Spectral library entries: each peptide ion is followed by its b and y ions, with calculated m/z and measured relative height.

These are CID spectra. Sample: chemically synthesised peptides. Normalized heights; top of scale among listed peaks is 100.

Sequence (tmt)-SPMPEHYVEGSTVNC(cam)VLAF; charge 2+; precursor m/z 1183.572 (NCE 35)
545.295 8 [b3]
650.316 21 [b9^2]
678.826 4 [b10^2]
722.342 4 [b11^2]
723.349 2 [y6]
771.391 8 [b5]
772.866 4 [b12^2]
822.418 6 [y7]
862.901 4 [y15^2]
879.422 26 [b14^2]
908.450 17 [b6]
923.466 8 [y8]
959.437 51 [b15^2]
1008.971 58 [b16^2]
1010.498 4 [y9]
1025.474 2 [y18^2]
1065.514 100 [b17^2]
1067.519 6 [y10]
1071.513 19 [b7]
1101.032 57 [b18^2]
1170.582 9 [b8]
1196.562 6 [y11]
1299.624 23 [b9]
1356.646 6 [b10]
1443.678 4 [b11]
1458.693 2 [y13]
1544.725 4 [b12]
1595.752 2 [y14]
1643.794 13 [b13]
1757.837 4 [b14]
1821.848 2 [y16]

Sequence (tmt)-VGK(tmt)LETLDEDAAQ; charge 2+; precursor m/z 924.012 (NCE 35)
329.239 1 [b1]
543.850 4 [b6^2]
600.392 5 [b7^2]
657.905 39 [b8^2]
722.427 12 [b9^2]
731.385 2 [y11^2]
743.518 3 [b3]
779.940 100 [b10^2]
815.459 43 [b11^2]
850.977 82 [b12^2]
856.602 2 [b4]
985.645 6 [b5]
1086.692 2 [b6]
1199.776 2 [b7]
1314.803 3 [b8]
1518.785 2 [y12]
1558.873 1 [b10]
1629.910 1 [b11]
1700.947 1 [b12]

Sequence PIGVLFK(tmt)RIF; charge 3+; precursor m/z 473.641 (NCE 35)
211.144 3 [b2]
367.234 1 [b4]
396.768 1 [y4^2]
435.271 2 [y3]
526.845 11 [y6^2]
576.379 3 [y7^2]
604.889 100 [y8^2]
627.386 4 [b6]
661.432 15 [y9^2]

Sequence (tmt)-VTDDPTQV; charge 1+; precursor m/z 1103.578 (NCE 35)
329.239 2 [b1]
430.286 2 [b2]
545.313 24 [b3]
660.340 100 [b4]
757.393 1 [b5]
775.347 1 [y7]
858.441 5 [b6]
986.499 17 [b7]

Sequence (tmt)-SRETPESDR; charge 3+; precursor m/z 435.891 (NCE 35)
175.119 19 [y1]
237.155 5 [b2^2]
302.140 14 [y5^2]
317.202 1 [b1]
352.200 8 [b4^2]
377.178 7 [y3]
400.727 3 [b5^2]
417.185 1 [y7^2]
465.248 10 [b6^2]
495.236 2 [y8^2]
506.221 4 [y4]
508.764 5 [b7^2]
566.278 100 [b8^2]
603.273 15 [y5]
704.321 3 [y6]

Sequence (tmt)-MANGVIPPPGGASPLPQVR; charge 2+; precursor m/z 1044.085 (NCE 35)
361.211 2 [b1]
432.248 2 [b2]
499.299 2 [y4]
546.291 4 [b3]
603.312 10 [b4]
636.857 2 [y13^2]
702.381 44 [b5]
709.436 2 [y6]
771.444 1 [y16^2]
796.468 1 [y7]
815.465 67 [b6]
912.517 2 [b7]
924.526 1 [y9]
981.548 2 [y10]
1009.570 2 [b8]
1078.600 5 [y11]
1175.653 6 [y12]
1272.706 100 [y13]
1385.790 12 [y14]
1484.858 1 [y15]
1541.880 2 [y16]
1655.923 1 [y17]
1726.960 1 [y18]

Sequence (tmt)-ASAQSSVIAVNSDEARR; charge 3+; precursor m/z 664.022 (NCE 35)
201.632 8 [y3^2]
266.154 52 [y4^2]
301.207 5 [b1]
323.667 3 [y5^2]
331.220 1 [y2]
367.183 5 [y6^2]
388.239 7 [b2]
402.257 6 [y3]
424.204 4 [y7^2]
459.276 10 [b3]
473.739 7 [y8^2]
509.257 14 [y9^2]
531.300 8 [y4]
565.799 8 [y10^2]
587.335 14 [b4]
615.333 6 [y11^2]
646.327 9 [y5]
658.849 8 [y12^2]
674.367 8 [b5]
702.365 4 [y13^2]
733.359 4 [y6]
761.399 21 [b6]
766.395 6 [y14^2]
801.913 19 [y15^2]
845.429 34 [y16^2]
847.402 9 [y7]
860.468 44 [b7]
908.474 100 [b16^2]
946.470 6 [y8]
973.552 14 [b8]
1017.507 7 [y9]
1044.589 15 [b9]
1130.591 3 [y10]
1143.657 3 [b10]
1257.700 2 [b11]
1344.732 1 [b12]
1459.759 32 [b13]
1588.802 3 [b14]
1659.839 1 [b15]

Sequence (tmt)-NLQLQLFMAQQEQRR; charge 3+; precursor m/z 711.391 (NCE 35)
230.143 40 [y3^2]
331.220 6 [y2]
344.213 26 [b1]
358.694 6 [y5^2]
422.723 3 [y6^2]
457.297 26 [b2]
458.241 17 [y7^2]
459.279 11 [y3]
523.762 9 [y8^2]
585.356 100 [b3]
588.321 9 [y4]
597.296 43 [y9^2]
653.838 14 [y10^2]
698.440 31 [b4]
716.380 3 [y5]
717.867 3 [y11^2]
774.409 29 [y12^2]
826.498 89 [b5]
838.438 26 [y13^2]
844.438 11 [y6]
894.981 37 [y14^2]
915.476 9 [y7]
939.582 54 [b6]
979.528 66 [b14^2]
1046.516 6 [y8]
1086.651 26 [b7]
1193.584 6 [y9]
1217.691 9 [b8]
1288.729 11 [b9]
1416.787 3 [b10]
1673.888 9 [b12]

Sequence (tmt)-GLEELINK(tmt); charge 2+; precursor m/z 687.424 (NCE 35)
287.192 21 [b1]
376.276 40 [y1]
400.276 33 [b2]
490.319 100 [y2]
529.318 76 [b3]
603.403 73 [y3]
658.361 92 [b4]
716.487 70 [y4]
771.445 86 [b5]
845.529 69 [y5]
884.529 76 [b6]
974.572 48 [y6]
998.572 34 [b7]
1087.656 14 [y7]

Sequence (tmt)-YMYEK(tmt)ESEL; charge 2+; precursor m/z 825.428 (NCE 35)
393.234 14 [b1]
524.274 11 [b2]
587.323 13 [b5^2]
629.315 2 [y8^2]
651.844 49 [b6^2]
687.337 10 [b3]
695.360 26 [b7^2]
759.881 100 [b8^2]
816.380 30 [b4]
834.477 13 [y5]
963.520 8 [y6]
1126.583 18 [y7]
1257.623 19 [y8]

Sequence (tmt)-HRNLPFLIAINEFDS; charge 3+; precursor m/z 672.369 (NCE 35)
221.077 3 [y2]
368.145 2 [y3]
497.188 1 [y4]
497.793 2 [b6^2]
554.335 5 [b7^2]
611.231 31 [y5]
637.373 77 [b3]
646.395 27 [b9^2]
702.938 40 [b10^2]
724.315 2 [y6]
759.959 30 [b11^2]
795.352 7 [y7]
824.480 100 [b12^2]
898.014 80 [b13^2]
908.436 1 [y8]
955.528 9 [b14^2]

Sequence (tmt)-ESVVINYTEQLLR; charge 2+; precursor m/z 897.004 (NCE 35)
288.203 1 [y2]
359.213 38 [b1]
401.287 7 [y3]
446.245 42 [b2]
518.775 8 [y8^2]
529.346 35 [y4]
545.313 68 [b3]
575.317 6 [y9^2]
624.851 7 [y10^2]
644.382 100 [b4]
658.388 17 [y5]
674.385 7 [y11^2]
717.901 8 [y12^2]
757.466 68 [b5]
759.436 22 [y6]
871.509 61 [b6]
922.499 30 [y7]
1034.572 30 [b7]
1036.542 70 [y8]
1135.620 16 [b8]
1149.626 87 [y9]
1248.695 72 [y10]
1264.662 32 [b9]
1347.763 28 [y11]
1392.721 19 [b10]
1434.795 71 [y12]
1505.805 12 [b11]
1618.889 34 [b12]

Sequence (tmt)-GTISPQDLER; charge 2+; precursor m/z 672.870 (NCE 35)
287.192 8 [b1]
304.162 2 [y2]
330.669 2 [y5^2]
388.239 14 [b2]
417.246 75 [y3]
501.323 28 [b3]
529.777 1 [y9^2]
532.273 6 [y4]
588.355 64 [b4]
660.331 5 [y5]
685.408 3 [b5]
757.384 43 [y6]
813.467 17 [b6]
844.416 27 [y7]
928.494 100 [b7]
957.500 9 [y8]
1041.578 9 [b8]
1058.548 8 [y9]
1170.620 32 [b9]

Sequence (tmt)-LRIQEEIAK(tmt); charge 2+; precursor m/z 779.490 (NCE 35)
343.254 15 [b1]
345.223 3 [y4^2]
370.753 1 [b4^2]
376.276 77 [y1]
435.274 2 [b5^2]
447.313 60 [y2]
473.774 33 [y6^2]
499.355 47 [b2]
556.337 9 [b7^2]
560.397 81 [y3]
591.856 9 [b8^2]
608.367 19 [y8^2]
612.439 9 [b3]
689.440 89 [y4]
740.498 31 [b4]
818.482 24 [y5]
869.541 82 [b5]
946.541 24 [y6]
998.583 100 [b6]
1059.625 59 [y7]
1111.667 40 [b7]
1182.704 63 [b8]
1215.726 5 [y8]